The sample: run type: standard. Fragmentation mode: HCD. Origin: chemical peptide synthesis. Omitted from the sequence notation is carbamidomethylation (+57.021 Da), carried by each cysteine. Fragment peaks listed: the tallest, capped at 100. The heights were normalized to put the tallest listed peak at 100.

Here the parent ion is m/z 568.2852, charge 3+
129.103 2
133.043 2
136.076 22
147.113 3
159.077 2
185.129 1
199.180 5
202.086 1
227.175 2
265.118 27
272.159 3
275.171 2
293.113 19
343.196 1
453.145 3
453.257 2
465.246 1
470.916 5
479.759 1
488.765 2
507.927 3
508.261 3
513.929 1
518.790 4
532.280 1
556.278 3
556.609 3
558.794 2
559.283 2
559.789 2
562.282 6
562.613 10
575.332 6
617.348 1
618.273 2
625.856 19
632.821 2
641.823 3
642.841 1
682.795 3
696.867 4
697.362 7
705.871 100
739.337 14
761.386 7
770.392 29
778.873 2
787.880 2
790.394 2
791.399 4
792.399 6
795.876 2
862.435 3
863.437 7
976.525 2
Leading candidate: YECTICGRKFIQK (very high, 99%)
Theoretical neutral mass: 1701.8331 Da
Precursor mass error: +0.4 ppm
Bonds covered: 7 of 12
Residues the ladder does not order: C6-I11
Assigned peaks:
- 147.113: y_1
- 275.171: y_2
- 518.790: y_8²⁺
- 575.332: y_9²⁺
- 625.856: y_10²⁺
- 705.871: y_11²⁺
- 470.916: y_11³⁺
- 770.392: y_12²⁺
- 513.929: y_12³⁺
- 293.113: b_2
- 453.145: b_3
- 778.873: b_12²⁺
- 129.103: y_1-H2O
- 617.348: y_10-NH3²⁺
- 696.867: y_11-H2O²⁺
- 697.362: y_11-NH3²⁺
- 761.386: y_12-H2O²⁺
- 265.118: a_2
- 562.282: parent-H2O³⁺
- 562.613: parent-NH3³⁺
- 133.043: immonium C(cam)
- 136.076: immonium Y